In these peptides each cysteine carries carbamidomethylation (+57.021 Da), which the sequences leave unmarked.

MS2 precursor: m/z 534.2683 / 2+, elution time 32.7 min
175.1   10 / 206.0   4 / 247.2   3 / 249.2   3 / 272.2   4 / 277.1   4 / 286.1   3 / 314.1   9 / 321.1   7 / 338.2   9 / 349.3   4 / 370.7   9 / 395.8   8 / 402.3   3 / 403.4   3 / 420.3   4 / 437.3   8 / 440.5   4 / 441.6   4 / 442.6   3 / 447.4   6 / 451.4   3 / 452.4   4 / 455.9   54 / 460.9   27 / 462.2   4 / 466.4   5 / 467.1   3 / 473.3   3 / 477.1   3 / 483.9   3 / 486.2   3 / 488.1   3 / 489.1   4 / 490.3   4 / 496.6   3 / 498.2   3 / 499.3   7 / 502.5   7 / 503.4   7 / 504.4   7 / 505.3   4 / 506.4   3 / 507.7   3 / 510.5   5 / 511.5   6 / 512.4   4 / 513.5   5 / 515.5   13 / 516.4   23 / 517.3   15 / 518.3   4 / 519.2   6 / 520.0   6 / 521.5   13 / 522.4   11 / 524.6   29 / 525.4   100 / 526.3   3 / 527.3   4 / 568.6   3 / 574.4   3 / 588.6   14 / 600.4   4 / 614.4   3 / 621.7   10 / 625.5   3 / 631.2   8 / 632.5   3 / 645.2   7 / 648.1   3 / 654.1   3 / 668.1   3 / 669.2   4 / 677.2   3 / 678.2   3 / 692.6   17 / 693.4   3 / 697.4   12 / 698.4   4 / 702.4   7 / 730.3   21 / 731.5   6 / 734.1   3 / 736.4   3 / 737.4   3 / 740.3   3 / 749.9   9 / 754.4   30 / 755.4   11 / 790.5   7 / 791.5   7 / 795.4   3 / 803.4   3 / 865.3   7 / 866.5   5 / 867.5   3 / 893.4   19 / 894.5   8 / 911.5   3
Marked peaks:
175.1 y1
338.2 y2
437.3 y3
600.4 y4
697.4 y5
754.4 y6
455.9 y7 2+
314.1 b2
631.2 b5
730.3 b6
893.4 b7
321.1 y2-NH3
286.1 a2
525.4 parent-H2O 2+
698.4 y5 isotope
731.5 b6 isotope
755.4 y6 isotope
894.5 b7 isotope
Candidate: [+27.9949]-ERGPYVYR - probable
PTMs: formylation on the N-terminus; Calculated mass: 1066.5196 Da; Cleavages seen: 7 of 7; Source protein: Scavenger receptor class B member 1 (SCARB1, Q8WTV0); Position in protein: 88-95; Protein's organism: Homo sapiens

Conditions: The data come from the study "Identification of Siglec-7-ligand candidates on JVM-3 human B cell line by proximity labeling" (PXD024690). Sample: Homo sapiens. Recorded for this sample: strain: JVM-3; material: cells; treatment: Siglec-7-Fc bait; extract: streptavidin pull-down of proximity-biotinylated proteins. Cleavage enzyme: trypsin. The peptide ions were fragmented by CID; the mass spectrometer was LTQ Orbitrap Elite. Fragment masses are of low resolution, good to about 0.5 m/z.